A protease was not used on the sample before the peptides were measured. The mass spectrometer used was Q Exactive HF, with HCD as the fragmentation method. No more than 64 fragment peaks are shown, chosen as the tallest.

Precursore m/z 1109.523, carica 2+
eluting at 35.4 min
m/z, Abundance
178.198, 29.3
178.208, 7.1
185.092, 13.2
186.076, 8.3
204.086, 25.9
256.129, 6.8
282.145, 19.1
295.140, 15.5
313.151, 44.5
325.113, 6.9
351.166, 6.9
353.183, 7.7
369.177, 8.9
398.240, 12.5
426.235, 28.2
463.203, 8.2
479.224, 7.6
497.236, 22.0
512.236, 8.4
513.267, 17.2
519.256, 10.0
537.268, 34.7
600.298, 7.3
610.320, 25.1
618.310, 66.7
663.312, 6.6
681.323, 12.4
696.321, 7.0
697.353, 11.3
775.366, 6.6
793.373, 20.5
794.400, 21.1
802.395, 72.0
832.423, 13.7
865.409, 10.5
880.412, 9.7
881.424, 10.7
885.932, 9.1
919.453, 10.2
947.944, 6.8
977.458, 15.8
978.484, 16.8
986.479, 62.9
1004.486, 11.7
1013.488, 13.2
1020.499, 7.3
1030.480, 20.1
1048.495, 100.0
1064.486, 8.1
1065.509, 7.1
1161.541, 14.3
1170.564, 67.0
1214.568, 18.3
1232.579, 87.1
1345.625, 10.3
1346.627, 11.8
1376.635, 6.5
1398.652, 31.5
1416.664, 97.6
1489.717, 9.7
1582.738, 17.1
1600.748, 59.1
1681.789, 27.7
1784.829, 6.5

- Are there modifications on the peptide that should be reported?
  No, there is none to report.

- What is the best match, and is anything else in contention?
  SPAPPSPPTSEPSPSPSPSQISS
ID confidence: 0.90
Also possible: none found

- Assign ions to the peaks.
  618.310 [y6]; 802.395 [y8]; 986.479 [y10]; 1170.564 [y12]; 1681.789 [y17]; 185.092 [b2]; 256.129 [b3]; 353.183 [b4]; 537.268 [b6]; 832.423 [b9]; 919.453 [b10]; 1048.495 [b11]; 1232.579 [b13]; 1416.664 [b15]; 1600.748 [b17]; 1784.829 [b19]; 600.298 [y6-18]; 519.256 [b6-18]; 1030.480 [b11-18]; 1214.568 [b13-18]; 1398.652 [b15-18]; 1582.738 [b17-18]; 1020.499 [a11]; 282.145 [internal PPS]; 295.140 [internal PSQ-18]; 313.151 [internal PSQ]; 369.177 [internal PSPS]; 426.235 [internal PSQI]; 497.236 [internal PSPSQ]; 512.236 [internal PPTSE]; 513.267 [internal PSQIS]; 610.320 [internal PSPSQI]